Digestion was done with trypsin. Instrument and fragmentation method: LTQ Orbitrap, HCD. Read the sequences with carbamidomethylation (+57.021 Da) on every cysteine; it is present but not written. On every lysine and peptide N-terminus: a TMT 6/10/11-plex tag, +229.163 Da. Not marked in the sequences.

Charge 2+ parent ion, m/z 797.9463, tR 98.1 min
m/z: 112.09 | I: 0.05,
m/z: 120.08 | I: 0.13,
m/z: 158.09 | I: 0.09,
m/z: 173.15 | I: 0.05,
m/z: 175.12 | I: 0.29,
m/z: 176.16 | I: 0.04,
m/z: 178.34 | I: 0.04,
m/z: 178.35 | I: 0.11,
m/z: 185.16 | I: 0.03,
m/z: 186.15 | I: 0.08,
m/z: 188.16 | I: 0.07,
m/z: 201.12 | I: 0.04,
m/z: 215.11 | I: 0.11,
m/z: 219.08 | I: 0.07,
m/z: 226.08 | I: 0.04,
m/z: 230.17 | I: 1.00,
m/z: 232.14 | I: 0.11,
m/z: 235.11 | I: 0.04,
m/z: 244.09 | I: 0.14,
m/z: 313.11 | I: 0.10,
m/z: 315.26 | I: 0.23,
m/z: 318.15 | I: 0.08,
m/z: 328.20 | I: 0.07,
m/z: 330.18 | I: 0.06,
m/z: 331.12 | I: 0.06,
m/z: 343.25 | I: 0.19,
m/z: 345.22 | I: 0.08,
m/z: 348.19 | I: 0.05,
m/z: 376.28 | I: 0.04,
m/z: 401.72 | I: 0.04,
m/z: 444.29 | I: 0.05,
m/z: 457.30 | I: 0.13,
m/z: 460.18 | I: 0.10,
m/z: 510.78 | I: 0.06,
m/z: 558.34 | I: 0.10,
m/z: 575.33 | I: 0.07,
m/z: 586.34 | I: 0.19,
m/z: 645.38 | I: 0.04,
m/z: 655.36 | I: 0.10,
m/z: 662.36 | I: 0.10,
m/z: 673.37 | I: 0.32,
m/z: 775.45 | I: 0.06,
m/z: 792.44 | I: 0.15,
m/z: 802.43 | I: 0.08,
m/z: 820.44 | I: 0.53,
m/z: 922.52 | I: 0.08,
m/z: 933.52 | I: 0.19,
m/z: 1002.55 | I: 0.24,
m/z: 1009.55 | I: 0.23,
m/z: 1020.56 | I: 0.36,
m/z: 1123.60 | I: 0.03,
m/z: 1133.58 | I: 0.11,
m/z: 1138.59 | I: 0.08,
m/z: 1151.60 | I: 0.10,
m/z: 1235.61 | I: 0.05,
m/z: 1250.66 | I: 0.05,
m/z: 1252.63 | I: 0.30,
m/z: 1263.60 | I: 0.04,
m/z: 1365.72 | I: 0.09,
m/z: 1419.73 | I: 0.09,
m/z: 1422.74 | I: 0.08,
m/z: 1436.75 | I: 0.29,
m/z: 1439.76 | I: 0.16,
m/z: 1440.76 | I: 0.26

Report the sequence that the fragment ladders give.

The 2+ precursor at m/z 797.9463 corresponds to a neutral mass of 1593.878 Da.

Starting from water plus a proton (19.018), the y series reads from the C-terminus:
y1 175.12: +156.10 = R
y2 232.14: +57.02 = G
y3 345.22: +113.08 = L/I
y4 444.29: +99.07 = V
y5 575.33: +131.04 = M
y6 662.36: +87.03 = S
y7 775.45: +113.09 = L/I
y8 922.52: +147.07 = F
y9 1009.55: +87.03 = S
y10 1138.59: +129.04 = E
y11 1252.63: +114.04 = N
From the last y ion to the intact peptide (MH+): 342.26 = L/I with the terminal +229.16

b ions read from the N-terminal end; the starting point is a proton (1.007):
b1 343.25: +342.24 = L/I with the terminal +229.16
b2 457.30: +114.05 = N
b3 586.34: +129.04 = E
b4 673.37: +87.03 = S
b5 820.44: +147.07 = F
b6 933.52: +113.08 = L/I
b7 1020.56: +87.04 = S
b8 1151.60: +131.04 = M
b9 1250.66: +99.06 = V
Step from the last b ion to MH+ less water: 326.21 = a stretch of undetermined residues

The match is the peptide INESFISMVIGR. Its calculated mass is 1593.875 Da. The mass differences alone cannot distinguish L from I.

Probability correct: 0.99
Matched peaks: 175.12: y1 +R, 232.14: y2 +G, 345.22: y3 +I, 444.29: y4 +V, 575.33: y5 +M, 662.36: y6 +S, 775.45: y7 +I, 922.52: y8 +F, 1009.55: y9 +S, 1138.59: y10 +E, 1252.63: y11 +N, 343.25: b1 +I, 457.30: b2 +N, 586.34: b3 +E, 673.37: b4 +S, 820.44: b5 +F, 933.52: b6 +I, 1020.56: b7 +S, 1151.60: b8 +M, 1250.66: b9 +V, 158.09: y1-NH3, 215.11: y2-NH3, 328.20: y3-NH3, 1235.61: y11-NH3, 655.36: b4-H2O, 802.43: b5-H2O, 1002.55: b7-H2O, 1133.58: b8-H2O, 315.26: a1, 558.34: a3, 645.38: a4, 792.44: a5, 1123.60: a8, 201.12: IS internal, 219.08: SM internal, 226.08: NE-H2O internal, 235.11: SF internal, 244.09: NE internal, 313.11: NES-H2O internal, 318.15: SMV internal, 330.18: SFI-H2O internal, 331.12: NES internal, 348.19: SFI internal, 112.09: R-NH3 immonium, 120.08: F immonium, 230.17: cleaved tag